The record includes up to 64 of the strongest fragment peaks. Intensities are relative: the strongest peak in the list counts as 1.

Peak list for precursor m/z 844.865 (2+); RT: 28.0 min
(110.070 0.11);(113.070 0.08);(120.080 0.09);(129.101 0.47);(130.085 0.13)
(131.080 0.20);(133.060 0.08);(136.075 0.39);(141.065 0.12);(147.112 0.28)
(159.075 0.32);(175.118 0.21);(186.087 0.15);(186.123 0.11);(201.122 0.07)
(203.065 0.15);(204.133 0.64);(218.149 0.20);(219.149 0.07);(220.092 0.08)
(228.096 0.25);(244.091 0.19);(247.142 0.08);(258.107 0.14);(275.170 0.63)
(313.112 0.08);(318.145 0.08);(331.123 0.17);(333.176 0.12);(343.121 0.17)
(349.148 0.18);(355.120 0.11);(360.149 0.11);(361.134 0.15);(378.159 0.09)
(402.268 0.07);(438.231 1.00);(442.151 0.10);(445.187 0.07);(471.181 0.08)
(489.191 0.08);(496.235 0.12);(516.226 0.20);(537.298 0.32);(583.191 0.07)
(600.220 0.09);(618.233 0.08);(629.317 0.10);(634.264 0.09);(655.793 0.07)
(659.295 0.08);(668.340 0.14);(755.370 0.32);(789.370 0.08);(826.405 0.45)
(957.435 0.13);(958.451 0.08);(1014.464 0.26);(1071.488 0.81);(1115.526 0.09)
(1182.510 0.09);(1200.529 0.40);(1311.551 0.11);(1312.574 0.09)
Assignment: GTSDQEGGMASMVYAGK
Probability: 99%
Formula: C68H109N19O27S2; Share of listed intensity explained: 74%; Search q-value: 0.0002; Observed mass: 1687.715 Da
Peak labels: 129.101 = y1-H2O+; 130.085 = y1-NH3+; 131.080 = a2+; 136.075 = imm Y; 141.065 = b2-H2O+; 147.112 = y1+; 159.075 = b2+; 186.123 = y2-H2O+; 203.065 = internal SD; 204.133 = y2+; 228.096 = b3-H2O+; 244.091 = internal DQ; 258.107 = internal QE; 275.170 = y3+; 313.112 = internal SDQ-H2O; 318.145 = internal SMV; 331.123 = internal SDQ; 343.121 = b4-H2O+; 361.134 = b4+; 438.231 = y4+; 471.181 = b5-H2O+; 489.191 = b5+; 537.298 = y5+; 600.220 = b6-H2O+; 618.233 = b6+; 655.793 = y13-H2O++; 668.340 = y6+; 755.370 = y7+; 826.405 = y8+; 1014.464 = y10+; 1071.488 = y11+; 1182.510 = y12-H2O+; 1200.529 = y12+; 1311.551 = y13-NH3+

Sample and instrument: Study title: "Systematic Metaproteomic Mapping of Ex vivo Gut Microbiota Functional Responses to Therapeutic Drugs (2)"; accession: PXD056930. The sample: organism: human gut metagenome; material: feces (ex vivo cultured gut microbiota). Proteins were subjected to digestion with trypsin. The fragmentation method was HCD, and the measurements were made on Orbitrap Exploris 480.